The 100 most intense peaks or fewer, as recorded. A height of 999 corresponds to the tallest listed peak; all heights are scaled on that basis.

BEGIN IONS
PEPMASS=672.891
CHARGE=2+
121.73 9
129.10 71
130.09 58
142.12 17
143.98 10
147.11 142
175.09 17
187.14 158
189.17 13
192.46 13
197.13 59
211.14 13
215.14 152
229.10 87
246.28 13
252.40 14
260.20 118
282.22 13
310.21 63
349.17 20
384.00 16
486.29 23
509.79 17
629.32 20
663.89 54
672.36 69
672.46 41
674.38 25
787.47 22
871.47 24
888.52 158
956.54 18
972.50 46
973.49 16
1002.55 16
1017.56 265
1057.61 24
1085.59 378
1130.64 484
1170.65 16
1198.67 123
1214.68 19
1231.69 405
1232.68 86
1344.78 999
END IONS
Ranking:
1. ITLETLREEIK - 99%
Explained intensity: 87%
Cleavages seen: 8 of 10
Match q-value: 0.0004
Order not shown by the fragments: L6-E8
Interpreted peaks: 1344.78 is precursor, 1130.64 is y(9), 1231.69 is y(10), 1085.59 is b(9), 1017.56 is y(8), 888.52 is y(7), 187.14 is a(2), 215.14 is b(2), 147.11 is y(1), 1198.67 is b(10), 260.20 is y(2), 1232.68 is y(10) M+1, 129.10 is y(1)-H2O, 310.21 is b(3)-H2O, 197.13 is b(2)-H2O, 130.09 is y(1)-NH3, 663.89 is precursor-H2O 2+, 787.47 is y(6), 1214.68 is y(10)-NH3, 956.54 is b(8)

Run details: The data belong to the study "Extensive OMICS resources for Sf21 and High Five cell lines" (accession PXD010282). Species listed for the study: Spodoptera frugiperda and Trichoplusia ni. Peptides were produced with trypsin as the protease. Peaks come from MaxQuant's processed lists, in which most multiply charged fragments are given as 1+.